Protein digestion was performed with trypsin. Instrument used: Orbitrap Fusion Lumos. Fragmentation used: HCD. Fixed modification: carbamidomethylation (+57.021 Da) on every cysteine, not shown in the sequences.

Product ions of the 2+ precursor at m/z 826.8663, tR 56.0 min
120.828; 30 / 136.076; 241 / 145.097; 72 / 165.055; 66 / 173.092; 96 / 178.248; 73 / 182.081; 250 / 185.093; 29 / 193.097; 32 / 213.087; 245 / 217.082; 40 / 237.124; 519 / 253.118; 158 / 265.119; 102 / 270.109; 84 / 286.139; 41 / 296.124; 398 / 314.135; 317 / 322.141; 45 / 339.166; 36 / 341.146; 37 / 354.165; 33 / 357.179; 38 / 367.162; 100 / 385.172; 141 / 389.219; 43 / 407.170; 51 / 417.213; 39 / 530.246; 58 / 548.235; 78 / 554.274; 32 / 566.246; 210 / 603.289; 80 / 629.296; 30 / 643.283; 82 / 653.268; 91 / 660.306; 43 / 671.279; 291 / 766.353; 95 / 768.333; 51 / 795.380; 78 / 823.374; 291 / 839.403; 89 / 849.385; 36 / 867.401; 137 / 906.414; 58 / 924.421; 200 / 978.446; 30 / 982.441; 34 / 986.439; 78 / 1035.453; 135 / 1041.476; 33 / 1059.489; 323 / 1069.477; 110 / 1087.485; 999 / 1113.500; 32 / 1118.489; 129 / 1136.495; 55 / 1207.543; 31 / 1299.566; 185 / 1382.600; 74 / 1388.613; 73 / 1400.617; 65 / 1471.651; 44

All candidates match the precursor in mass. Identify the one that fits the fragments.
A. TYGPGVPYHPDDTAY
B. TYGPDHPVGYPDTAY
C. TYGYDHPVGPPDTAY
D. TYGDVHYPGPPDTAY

Answer: B, TYGPDHPVGYPDTAY. b and y ions matched: 9 for A, 15 for B, 11 for C and 11 for D.

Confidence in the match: very strong, 99%
Peak labels: y1 +Y 182.081, y2 +A 253.118, y3 +T 354.165, y5 +PD 566.246, y13 1388.613, b2 +TY 265.119, b3 +G 322.141, b6 +PDH 671.279, b7 +P 768.333, b8 +V 867.401, b9 +G 924.421, b10 +Y 1087.485, b12 +PD 1299.566, b13 +T 1400.617, b14 +A 1471.651, y5-H2O 548.235, b6-H2O 653.268, b8-H2O 849.385, b9-H2O 906.414, b10-H2O 1069.477, b13-H2O 1382.600, a2 237.124, a6 643.283, a8 839.403, a10 1059.489, internal TA-CO 145.097, internal TA 173.092, internal PD-CO 185.093, internal PD 213.087, internal DT 217.082, internal GPD 270.109, internal PDT-H2O 296.124, internal PDT 314.135, internal PDTA 385.172, internal GPDH 407.170, internal PVGY 417.213, internal PDHPVG 603.289, internal PVGYPD 629.296, imm Y 136.076